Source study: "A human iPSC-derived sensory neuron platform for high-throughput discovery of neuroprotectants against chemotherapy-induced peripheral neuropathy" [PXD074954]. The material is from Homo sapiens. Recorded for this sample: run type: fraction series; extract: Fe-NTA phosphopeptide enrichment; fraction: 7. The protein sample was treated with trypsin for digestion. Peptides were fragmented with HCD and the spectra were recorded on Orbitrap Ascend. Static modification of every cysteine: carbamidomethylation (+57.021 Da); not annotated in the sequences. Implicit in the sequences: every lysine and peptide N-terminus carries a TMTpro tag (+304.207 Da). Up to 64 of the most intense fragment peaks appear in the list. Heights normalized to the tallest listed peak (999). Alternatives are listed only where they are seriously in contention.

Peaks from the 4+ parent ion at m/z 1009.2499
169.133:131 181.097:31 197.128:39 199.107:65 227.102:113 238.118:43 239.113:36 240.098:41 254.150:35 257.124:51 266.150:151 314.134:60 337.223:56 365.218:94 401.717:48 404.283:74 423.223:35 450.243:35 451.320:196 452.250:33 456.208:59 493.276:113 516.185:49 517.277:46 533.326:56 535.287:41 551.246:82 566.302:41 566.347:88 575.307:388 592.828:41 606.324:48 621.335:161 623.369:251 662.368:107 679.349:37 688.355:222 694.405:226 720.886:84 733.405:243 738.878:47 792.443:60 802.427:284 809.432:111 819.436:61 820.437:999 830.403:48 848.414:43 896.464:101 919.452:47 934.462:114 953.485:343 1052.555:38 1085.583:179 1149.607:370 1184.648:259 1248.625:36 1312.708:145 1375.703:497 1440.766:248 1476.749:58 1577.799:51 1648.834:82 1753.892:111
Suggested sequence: VEEASPPAVQQPTDPAS(+79.97)PTVATTPEPVGSDAGDK
ID confidence: strong
Alternatives: VEEASPPAVQQPTDPASPT(+79.97)VATTPEPVGSDAGDK, very weak
Localization is not certain.
Chemical formula: C158[13C]14H276N39[15N]4O65P; Calculated mass: 4032.9702 Da; Matched intensity: 88%; Bond coverage: 23 of 33; Source protein: DNA (cytosine-5)-methyltransferase 3A (DNMT3A, Q9Y6K1); Taxon: Homo sapiens; Observed mass: 4032.970 Da; Residues the ladder does not order: P6-A8, P12-D14, P15-V20, P24-E25
Fragment matches for the first candidate:
| m/z | ion |
|---|---|
| 169.133 | internal-PV-CO |
| 181.097 | internal-PT-H2O |
| 197.128 | internal-PV |
| 199.107 | internal-PT |
| 227.102 | internal-PE |
| 254.150 | internal-PVG |
| 257.124 | internal-QQ |
| 266.150 | internal-PPA |
| 314.134 | internal-PTD |
| 365.218 | internal-PPAV |
| 404.283 | b1 |
| 423.223 | internal-PEPV |
| 451.320 | y1 |
| 456.208 | internal-PVGSD |
| 493.276 | internal-PPAVQ |
| 533.326 | b2 |
| 566.302 | y9-H2O^2 |
| 566.347 | y2 |
| 575.307 | y9^2 |
| 621.335 | internal-PPAVQQ |
| 623.369 | y3 |
| 662.368 | b3 |
| 679.349 | y11-H2O^2 |
| 688.355 | y11^2 |
| 694.405 | y4 |
| 733.405 | b4 |
| 738.878 | y12^2 |
| 792.443 | a5 |
| 802.427 | b5-H2O |
| 809.432 | y5 |
| 820.437 | b5 |
| 896.464 | y6 |
| 953.485 | y7 |
| 1052.555 | y8 |
| 1085.583 | b8 |
| 1149.607 | y9 |
| 1184.648 | b9 |
| 1248.625 | y23-H3PO4^2 |
| 1312.708 | b10 |
| 1375.703 | y11 |
| 1440.766 | b11 |
| 1476.749 | y12 |
| 1577.799 | y13 |
| 1648.834 | y14 |
| 1753.892 | b14 |